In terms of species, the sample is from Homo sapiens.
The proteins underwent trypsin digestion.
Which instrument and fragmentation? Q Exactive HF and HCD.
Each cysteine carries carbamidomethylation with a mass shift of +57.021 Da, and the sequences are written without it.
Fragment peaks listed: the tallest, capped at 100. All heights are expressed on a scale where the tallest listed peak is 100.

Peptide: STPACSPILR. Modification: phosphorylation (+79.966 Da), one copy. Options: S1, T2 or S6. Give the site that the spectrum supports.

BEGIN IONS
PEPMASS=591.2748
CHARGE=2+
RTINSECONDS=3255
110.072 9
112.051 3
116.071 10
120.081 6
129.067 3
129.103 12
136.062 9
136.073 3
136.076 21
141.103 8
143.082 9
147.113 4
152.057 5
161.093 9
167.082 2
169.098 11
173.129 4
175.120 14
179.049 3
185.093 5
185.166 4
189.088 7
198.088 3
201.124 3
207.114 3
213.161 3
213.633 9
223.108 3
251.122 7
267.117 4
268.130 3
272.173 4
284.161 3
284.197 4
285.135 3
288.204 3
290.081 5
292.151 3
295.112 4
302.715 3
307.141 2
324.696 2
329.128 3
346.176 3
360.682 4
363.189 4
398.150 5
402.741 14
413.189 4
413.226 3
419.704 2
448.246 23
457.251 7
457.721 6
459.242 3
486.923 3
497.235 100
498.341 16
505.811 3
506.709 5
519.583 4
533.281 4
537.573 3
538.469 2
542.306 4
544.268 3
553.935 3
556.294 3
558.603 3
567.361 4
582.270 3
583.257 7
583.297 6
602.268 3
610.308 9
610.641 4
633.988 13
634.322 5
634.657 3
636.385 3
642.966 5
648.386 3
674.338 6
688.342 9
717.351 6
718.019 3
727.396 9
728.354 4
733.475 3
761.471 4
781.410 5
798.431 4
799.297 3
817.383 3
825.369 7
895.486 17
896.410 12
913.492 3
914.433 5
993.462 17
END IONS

The modification is on S6: STPACS[+79.9663]PILR. The modification must be on S6, not on T2, to fit y(8)++ at 497.235, y(7) at 896.410 and y(8) at 993.462. The modification must be on S6, not on S1, to fit y(8)++ at 497.235, y(7) at 896.410 and y(8) at 993.462.

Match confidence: 99%
Fragment matches: 175.120 (y(1)); 288.204 (y(2)); 498.341 (y(4)); 825.369 (y(6)); 413.189 (y(6)++); 896.410 (y(7)); 993.462 (y(8)); 497.235 (y(8)++); 189.088 (b(2)); 567.361 (y(5)-H3PO4); 727.396 (y(6)-H3PO4); 798.431 (y(7)-H3PO4); 895.486 (y(8)-H3PO4); 448.246 (y(8)-H3PO4++); 268.130 (b(3)-H2O); 161.093 (a(2)); 582.270 (precursor-H2O++); 329.128 (internal PAC)